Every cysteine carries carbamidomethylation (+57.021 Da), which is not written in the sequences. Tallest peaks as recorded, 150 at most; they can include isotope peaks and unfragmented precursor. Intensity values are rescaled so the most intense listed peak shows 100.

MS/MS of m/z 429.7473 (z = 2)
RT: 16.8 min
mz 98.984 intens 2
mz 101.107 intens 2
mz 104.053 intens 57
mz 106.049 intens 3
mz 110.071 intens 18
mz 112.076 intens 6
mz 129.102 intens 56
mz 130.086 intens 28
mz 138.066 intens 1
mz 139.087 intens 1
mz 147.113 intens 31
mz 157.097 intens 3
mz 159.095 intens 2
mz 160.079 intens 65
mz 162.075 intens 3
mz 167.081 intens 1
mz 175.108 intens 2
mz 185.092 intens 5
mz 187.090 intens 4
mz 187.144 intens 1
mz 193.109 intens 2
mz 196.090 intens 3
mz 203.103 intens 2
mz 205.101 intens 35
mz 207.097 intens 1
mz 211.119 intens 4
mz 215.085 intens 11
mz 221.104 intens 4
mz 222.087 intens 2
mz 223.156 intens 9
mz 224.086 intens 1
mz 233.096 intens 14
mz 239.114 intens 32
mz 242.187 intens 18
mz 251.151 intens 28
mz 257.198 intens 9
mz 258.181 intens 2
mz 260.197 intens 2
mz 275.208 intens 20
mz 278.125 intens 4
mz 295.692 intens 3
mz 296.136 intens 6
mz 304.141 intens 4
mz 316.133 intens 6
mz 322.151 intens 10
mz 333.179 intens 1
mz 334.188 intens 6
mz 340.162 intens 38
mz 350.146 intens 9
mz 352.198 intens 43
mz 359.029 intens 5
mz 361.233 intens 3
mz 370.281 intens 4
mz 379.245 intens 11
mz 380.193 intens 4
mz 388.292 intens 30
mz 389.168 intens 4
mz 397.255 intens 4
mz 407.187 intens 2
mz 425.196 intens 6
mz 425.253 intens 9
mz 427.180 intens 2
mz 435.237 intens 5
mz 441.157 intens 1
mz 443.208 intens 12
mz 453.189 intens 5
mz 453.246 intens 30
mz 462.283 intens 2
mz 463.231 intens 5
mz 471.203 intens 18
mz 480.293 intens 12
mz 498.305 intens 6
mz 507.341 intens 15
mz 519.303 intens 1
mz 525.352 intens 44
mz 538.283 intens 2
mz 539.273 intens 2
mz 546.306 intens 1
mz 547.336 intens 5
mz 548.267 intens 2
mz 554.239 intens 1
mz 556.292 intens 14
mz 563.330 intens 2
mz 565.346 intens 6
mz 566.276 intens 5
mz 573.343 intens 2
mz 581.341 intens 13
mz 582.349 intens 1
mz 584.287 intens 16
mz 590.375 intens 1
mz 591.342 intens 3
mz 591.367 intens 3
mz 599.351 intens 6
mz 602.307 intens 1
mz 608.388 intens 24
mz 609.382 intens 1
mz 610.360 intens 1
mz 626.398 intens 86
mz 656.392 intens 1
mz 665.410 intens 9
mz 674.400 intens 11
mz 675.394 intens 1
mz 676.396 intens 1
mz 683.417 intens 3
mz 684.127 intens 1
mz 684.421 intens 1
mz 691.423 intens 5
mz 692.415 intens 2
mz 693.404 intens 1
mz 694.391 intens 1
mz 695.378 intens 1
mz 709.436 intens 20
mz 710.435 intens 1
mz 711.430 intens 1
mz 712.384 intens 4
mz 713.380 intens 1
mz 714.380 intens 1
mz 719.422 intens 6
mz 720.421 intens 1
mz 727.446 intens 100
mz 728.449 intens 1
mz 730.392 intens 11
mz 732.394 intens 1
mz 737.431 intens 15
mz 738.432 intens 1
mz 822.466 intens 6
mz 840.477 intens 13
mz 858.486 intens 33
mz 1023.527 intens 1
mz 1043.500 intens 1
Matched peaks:
147.11	y1
275.21	y2
388.29	y3
525.35	y4
626.40	y5
727.45	y6
233.10	b2
471.20	b4
584.29	b5
712.38	b6
129.10	y1-H2O
130.09	y1-NH3
257.20	y2-H2O
258.18	y2-NH3
370.28	y3-H2O
507.34	y4-H2O
608.39	y5-H2O
709.44	y6-H2O
215.09	b2-H2O
316.13	b3-H2O
453.19	b4-H2O
566.28	b5-H2O
205.10	a2
443.21	a4
556.29	a5
858.49	p
175.11	int(TT-CO)
185.09	int(TT-H2O)
203.10	int(TT)
211.12	int(TH-CO)
221.10	int(TH-H2O)
223.16	int(HL-CO)
239.11	int(TH)
242.19	int(LK)
251.15	int(HL)
322.15	int(TTH-H2O)
334.19	int(THL-H2O)
340.16	int(TTH)
352.20	int(THL)
379.25	int(HLK)
453.25	int(TTHL)
480.29	int(THLK)
101.11	imm. K
104.05	imm. M
110.07	imm. H
710.44	y6-H2O M+1
728.45	y6 M+1
Call: MTTHLKK
How sure: 99%
Modifications: none | Elemental formula: C37H67N11O10S | Theoretical neutral mass: 857.4793 Da | Precursor error: +0.9 ppm | Explained intensity: 75% | Source protein: Small ubiquitin-related modifier 1 (Sumo1, P63166) | Location: 40-46 | Organism: Mus musculus | Precursor neutral mass: 857.480 Da | Order taken from the database: none

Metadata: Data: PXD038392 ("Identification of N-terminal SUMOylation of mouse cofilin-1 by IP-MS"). Sample from Mus musculus. The sample: strain: Neuro-2a; material: cells; time: 24 h post transfection; medium: DMEM high glucose with 10% FBS; extract: anti-cofilin-1 immunoprecipitate, trypsin digest. The protease here was trypsin. MS instrument: Q Exactive HF.